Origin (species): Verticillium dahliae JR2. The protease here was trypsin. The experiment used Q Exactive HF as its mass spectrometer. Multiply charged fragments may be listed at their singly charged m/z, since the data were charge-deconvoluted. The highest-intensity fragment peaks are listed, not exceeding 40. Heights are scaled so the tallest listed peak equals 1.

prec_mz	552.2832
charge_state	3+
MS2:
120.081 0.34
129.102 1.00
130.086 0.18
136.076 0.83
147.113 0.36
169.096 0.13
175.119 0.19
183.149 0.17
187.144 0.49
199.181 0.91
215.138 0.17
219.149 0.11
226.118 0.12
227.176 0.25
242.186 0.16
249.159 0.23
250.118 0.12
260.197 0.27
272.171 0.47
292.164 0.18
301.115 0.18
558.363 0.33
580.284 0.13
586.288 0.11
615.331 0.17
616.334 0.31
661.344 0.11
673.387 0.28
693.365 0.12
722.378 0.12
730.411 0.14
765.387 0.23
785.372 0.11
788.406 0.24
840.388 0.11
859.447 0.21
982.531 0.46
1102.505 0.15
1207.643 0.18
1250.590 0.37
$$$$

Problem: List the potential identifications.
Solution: IYKFEDADDGQIIK
Confidence: 0.99
Lower-ranked matches: none

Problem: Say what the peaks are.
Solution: F immonium (120.081), y1-H2O (129.102), y1-NH3 (130.086), Y immonium (136.076), y1 (147.113), y3²⁺ (187.144), y2-H2O (242.186), a2 (249.159), y2 (260.197), int(DGQ) (301.115), y5 (558.363), y6 (673.387), y8 (859.447), y11 (1250.590)

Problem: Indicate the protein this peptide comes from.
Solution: DNA-directed RNA polymerases I, II, and III subunit RPABC3 (BJF96_g8590, A0A2J8D0V0), residues 106 to 119.

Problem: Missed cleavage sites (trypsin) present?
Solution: 1, C-terminal to K3.

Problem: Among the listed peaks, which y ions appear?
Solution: y1, y2, y3, y5, y6, y8 and y11.